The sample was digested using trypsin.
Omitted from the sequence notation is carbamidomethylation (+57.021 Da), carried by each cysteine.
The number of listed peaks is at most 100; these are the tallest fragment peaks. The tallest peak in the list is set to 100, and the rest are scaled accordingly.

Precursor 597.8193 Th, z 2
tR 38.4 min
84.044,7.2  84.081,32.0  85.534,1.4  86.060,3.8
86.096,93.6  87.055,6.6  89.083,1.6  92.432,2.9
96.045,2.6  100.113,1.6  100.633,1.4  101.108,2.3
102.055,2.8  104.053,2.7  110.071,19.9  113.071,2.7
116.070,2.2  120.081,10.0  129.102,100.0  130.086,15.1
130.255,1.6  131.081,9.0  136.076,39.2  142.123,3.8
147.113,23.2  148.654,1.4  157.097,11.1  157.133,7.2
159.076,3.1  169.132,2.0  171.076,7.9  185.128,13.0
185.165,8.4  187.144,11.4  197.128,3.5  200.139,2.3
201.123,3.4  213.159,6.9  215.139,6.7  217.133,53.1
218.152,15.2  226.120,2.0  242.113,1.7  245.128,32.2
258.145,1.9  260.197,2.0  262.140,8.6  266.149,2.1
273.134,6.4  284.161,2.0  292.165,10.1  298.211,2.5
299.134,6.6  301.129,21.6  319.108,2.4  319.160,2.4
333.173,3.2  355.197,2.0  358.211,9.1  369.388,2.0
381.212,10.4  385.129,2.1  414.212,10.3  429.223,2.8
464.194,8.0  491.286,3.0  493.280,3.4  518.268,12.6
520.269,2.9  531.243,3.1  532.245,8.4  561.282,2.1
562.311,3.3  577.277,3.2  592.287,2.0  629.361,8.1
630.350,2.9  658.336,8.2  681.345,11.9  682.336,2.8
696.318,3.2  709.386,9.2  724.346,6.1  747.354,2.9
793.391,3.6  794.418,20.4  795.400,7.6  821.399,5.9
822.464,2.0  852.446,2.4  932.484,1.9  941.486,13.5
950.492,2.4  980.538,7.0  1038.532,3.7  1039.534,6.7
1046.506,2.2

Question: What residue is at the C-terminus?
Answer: Alanine, symbol A.

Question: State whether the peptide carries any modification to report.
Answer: None.

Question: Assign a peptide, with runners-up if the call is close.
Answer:
#1 GVPFLYHYKA: 99%

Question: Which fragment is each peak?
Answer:
immonium K-NH3	84.081
immonium L/I	86.096
immonium K	101.108
immonium H	110.071
immonium F	120.081
a2	129.102
immonium Y	136.076
b2	157.097
VP-CO internal	169.132
VP internal	197.128
y2-H2O	200.139
y2-NH3	201.123
PF-CO internal	217.133
y2	218.152
PF internal	245.128
YH-CO internal	273.134
YK internal	292.165
YH internal	301.129
PFL internal	358.211
y3	381.212
LYH internal	414.212
HYK internal	429.223
YHY internal	464.194
y4	518.268
FLYH internal	561.282
LYHY internal	577.277
YHYK internal	592.287
PFLYH internal	658.336
y5	681.345
y6	794.418
PFLYHY internal	821.399
y7	941.486
y8	1038.532

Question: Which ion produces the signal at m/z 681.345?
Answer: Identity of m/z 681.345: y5 - the last 5 residues (YHYKA), charge 1+.

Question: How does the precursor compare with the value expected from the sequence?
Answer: With a calculated m/z of 597.8189, the error comes to +0.6 ppm.

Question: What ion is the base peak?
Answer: m/z 129.102 corresponds to a2, i.e. the first 2 residues (GV), charge 1+, minus CO.

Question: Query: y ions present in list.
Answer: y2, y3, y4, y5, y6, y7 and y8.